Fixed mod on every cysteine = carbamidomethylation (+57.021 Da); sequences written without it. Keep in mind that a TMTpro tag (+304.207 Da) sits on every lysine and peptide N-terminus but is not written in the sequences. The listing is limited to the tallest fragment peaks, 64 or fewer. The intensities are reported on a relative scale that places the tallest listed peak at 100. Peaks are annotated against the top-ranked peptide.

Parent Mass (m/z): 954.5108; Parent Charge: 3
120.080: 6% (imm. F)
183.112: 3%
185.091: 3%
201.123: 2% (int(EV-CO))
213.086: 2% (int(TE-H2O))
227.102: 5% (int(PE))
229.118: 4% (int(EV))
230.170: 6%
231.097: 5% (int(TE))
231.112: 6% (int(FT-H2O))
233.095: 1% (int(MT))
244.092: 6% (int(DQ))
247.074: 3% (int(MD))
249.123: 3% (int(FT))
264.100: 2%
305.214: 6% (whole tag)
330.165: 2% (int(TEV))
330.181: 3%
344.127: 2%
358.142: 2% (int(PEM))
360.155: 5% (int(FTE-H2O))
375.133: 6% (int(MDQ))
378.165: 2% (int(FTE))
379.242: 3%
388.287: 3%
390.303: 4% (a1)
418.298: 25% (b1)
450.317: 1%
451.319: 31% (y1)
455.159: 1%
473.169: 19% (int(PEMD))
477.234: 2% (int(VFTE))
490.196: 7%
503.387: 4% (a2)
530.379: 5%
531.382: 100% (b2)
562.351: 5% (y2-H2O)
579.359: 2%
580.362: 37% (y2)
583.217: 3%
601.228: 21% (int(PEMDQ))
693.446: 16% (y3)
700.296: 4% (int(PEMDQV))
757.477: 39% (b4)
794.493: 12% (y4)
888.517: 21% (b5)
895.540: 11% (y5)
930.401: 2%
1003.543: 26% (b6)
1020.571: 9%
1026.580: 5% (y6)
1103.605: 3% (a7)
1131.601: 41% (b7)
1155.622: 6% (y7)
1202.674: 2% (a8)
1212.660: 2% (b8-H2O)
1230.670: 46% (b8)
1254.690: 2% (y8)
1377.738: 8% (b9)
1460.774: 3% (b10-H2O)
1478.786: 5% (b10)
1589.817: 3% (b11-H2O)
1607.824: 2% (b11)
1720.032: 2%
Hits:
1. LIPEMDQVFTEVEMTTLEK | 0.99
Chemical formula: C115[13C]14H211N23[15N]4O40S2
Precursor mass error: +0.2 ppm
Intensity explained: 91%
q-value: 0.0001
Protein match: Hypoxia up-regulated protein 1 (Hyou1, Q9JKR6)
Residues: 841-859
Residues whose order the peaks leave open: P3-E4

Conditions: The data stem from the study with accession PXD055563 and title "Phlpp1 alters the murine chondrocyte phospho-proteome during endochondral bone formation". The sample comes from Mus musculus. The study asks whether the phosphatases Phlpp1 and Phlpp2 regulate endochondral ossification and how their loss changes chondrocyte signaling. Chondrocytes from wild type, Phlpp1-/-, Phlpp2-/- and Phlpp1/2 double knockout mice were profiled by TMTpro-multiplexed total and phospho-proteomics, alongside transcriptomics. Sample conditions: material: chondrocytes; extract: total protein (unenriched); fraction: 04. The digesting enzyme was trypsin. Measured on Orbitrap Fusion Lumos.